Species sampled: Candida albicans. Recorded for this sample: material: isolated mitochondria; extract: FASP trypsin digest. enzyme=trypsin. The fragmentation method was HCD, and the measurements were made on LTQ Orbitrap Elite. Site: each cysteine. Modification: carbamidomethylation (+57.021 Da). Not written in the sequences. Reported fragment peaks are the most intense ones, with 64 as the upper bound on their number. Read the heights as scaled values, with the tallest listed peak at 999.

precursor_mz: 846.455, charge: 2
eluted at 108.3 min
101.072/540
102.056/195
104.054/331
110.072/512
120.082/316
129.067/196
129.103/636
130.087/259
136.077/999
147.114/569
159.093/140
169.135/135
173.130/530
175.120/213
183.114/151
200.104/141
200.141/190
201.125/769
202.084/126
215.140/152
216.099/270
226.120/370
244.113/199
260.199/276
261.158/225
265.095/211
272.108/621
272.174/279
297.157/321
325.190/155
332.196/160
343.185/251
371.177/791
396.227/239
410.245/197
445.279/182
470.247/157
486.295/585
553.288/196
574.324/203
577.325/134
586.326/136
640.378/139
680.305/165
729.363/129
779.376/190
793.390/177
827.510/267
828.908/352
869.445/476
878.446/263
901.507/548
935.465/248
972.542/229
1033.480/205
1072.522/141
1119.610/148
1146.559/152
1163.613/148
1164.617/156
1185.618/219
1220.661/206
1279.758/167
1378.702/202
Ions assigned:
| m/z | ion |
|---|---|
| 101.07 | imm(Q) |
| 102.06 | imm(E) |
| 129.10 | y1-18 |
| 130.09 | y1-17 |
| 136.08 | imm(Y) |
| 147.11 | y1 |
| 173.13 | a2 |
| 183.11 | b2-18 |
| 201.13 | b2 |
| 261.16 | y2 |
| 332.20 | y3 |
| 445.28 | y4 |
| 574.32 | y5 |
| 1163.61 | y10 |
| 1164.62 | y10 M+1 |
| 1378.70 | y12 |
Sequence: SLISQYNQAIELANK
Confidence: 0.99
Mods: none
Bonds covered: 8 of 14
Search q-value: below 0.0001
Protein: Phosphatidylinositol 4,5-bisphosphate-binding protein (SLM2, A0A1D8PPT0)
Residues: 145-159
Residues whose order the peaks leave open: S1-L2, S4-Q5, Y6-I10
Likely also present: VDEAHQVVLDVHDQAVNYQEQVGSQYSSIK, 4+, precursor 847.17. Ions: y2 260.20, b6 680.31, b7 779.38, y8 869.45, b8 878.45